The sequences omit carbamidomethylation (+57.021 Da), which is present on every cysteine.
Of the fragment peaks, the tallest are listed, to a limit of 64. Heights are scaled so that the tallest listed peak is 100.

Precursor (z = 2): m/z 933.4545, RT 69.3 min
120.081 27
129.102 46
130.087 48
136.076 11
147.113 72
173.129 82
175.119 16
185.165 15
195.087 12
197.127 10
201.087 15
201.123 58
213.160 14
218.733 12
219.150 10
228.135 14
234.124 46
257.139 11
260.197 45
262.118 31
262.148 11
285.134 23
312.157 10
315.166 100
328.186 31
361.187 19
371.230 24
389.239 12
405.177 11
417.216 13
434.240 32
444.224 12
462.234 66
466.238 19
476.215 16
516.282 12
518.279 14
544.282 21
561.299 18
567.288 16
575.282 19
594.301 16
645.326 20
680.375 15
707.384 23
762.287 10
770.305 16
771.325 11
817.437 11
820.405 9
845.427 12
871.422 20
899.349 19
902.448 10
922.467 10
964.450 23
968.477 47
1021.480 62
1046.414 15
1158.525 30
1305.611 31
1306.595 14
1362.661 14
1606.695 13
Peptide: SLNFVFHGGSGSSAEEIK [confident, 99%]
Modifications: none; Molecular formula: C82H124N22O28; Calculated mass: 1864.8955 Da; Explained intensity: 68%; Species: Proteus mirabilis; Neutral mass: 1864.894 Da; Residues whose order the peaks leave open: S1-L2, G9-S10, G11-A14
Peak assignments: 120.081 (Imm-F) | 129.102 (y1-H2O) | 130.087 (y1-NH3) | 147.113 (y1) | 173.129 (a2) | 195.087 (int HG) | 201.087 (int AE) | 201.123 (b2) | 228.135 (int LN) | 234.124 (int NF-CO) | 257.139 (int FH-CO) | 260.197 (y2) | 262.118 (int NF) | 285.134 (int FH) | 315.166 (b3) | 361.187 (int NFV) | 371.230 (y3-H2O) | 389.239 (y3) | 434.240 (a4) | 444.224 (b4-H2O) | 462.234 (b4) | 518.279 (y4) | 544.282 (b5-NH3) | 561.299 (b5) | 817.437 (a7) | 820.405 (y8) | 845.427 (b7) | 902.448 (b8) | 964.450 (y10) | 1021.480 (y11) | 1158.525 (y12) | 1305.611 (y13) | 1606.695 (b16)

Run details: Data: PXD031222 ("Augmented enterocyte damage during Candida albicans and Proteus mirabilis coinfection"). The study covers Candida albicans and Proteus mirabilis HI4320. Sample conditions: strain: HI4320; medium: KBM cell culture medium; treatment: none (unconditioned medium); time: 5 h. Protease used: trypsin. The instrument in this experiment was Q Exactive HF.